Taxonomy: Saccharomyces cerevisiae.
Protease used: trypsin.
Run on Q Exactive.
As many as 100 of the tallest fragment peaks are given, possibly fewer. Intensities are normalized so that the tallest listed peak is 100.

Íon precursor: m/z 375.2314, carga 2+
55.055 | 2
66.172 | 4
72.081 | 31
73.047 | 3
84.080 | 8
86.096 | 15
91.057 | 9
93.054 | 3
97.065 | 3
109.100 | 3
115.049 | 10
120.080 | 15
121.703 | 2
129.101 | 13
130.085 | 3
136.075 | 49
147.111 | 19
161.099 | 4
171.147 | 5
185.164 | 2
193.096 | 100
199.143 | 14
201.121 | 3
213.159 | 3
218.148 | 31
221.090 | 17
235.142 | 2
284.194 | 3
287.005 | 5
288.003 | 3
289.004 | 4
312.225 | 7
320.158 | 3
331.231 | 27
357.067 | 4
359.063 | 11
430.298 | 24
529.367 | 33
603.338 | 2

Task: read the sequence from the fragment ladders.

Since the precursor at m/z 375.2314 has charge 2+, its neutral mass is 748.448 Da.

y fragments, read from the C-terminus, starting with one water and one proton (19.018):
y1 147.111: +128.093 = K
y2 218.148: +71.037 = A
y3 331.231: +113.083 = L/I
y4 430.298: +99.067 = V
y5 529.367: +99.069 = V
MH+ - last y ion: 220.09 = a gap that fits G + Y (order open)

b series, reading in from the N-terminus, initial value a proton (1.007):
b2 221.090: +220.083 = a gap that fits G + Y (order open)
b3 320.158: +99.068 = V

Partial sequence: <220.083>VVLAK. I and L are not distinguished.

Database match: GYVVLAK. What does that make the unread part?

220.083 Da is GY, whose residues add up to 220.085.
Calculated mass 748.448 Da; observed 748.448 Da.

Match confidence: 0.99
Fragment matches:
147.111,y1
218.148,y2
331.231,y3
430.298,y4
529.367,y5
221.090,b2
320.158,b3
129.101,y1-18
130.085,y1-17
201.121,y2-17
193.096,a2
171.147,VV-28 internal
185.164,VL-28 internal
199.143,VV internal
213.159,VL internal
284.194,VLA internal
312.225,VVL internal
72.081,V immonium
84.080,K-17 immonium
86.096,L/I immonium
136.075,Y immonium